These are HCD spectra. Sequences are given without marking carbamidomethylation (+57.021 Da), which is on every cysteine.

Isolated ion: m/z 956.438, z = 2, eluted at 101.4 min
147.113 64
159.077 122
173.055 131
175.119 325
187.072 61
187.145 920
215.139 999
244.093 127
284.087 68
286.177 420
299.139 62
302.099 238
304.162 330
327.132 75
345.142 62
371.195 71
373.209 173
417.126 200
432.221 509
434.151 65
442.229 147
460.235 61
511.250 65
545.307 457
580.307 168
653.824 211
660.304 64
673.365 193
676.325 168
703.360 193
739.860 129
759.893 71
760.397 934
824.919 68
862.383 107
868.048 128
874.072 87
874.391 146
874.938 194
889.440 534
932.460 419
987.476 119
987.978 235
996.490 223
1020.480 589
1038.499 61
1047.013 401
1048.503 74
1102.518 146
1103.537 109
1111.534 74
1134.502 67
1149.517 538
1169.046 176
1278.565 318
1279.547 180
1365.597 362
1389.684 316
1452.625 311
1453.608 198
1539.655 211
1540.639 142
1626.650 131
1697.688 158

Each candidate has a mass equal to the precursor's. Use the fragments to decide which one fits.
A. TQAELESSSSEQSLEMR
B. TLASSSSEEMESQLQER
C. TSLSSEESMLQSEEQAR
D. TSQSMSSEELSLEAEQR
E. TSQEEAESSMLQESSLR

Result: B, TLASSSSEEMESQLQER.

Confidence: secure, 99%
Annotated peaks: 159.077 (internal AS) | 175.119 (y1) | 187.145 (a2) | 215.139 (b2) | 286.177 (b3) | 304.162 (y2) | 327.132 (internal ESQ-H2O) | 345.142 (internal ESQ) | 371.195 (internal LQE) | 373.209 (b4) | 432.221 (y3) | 442.229 (b5-H2O) | 545.307 (y4) | 673.365 (y5) | 760.397 (y6) | 889.440 (y7) | 1020.480 (y8) | 1149.517 (y9) | 1278.565 (y10) | 1365.597 (y11) | 1452.625 (y12) | 1539.655 (y13)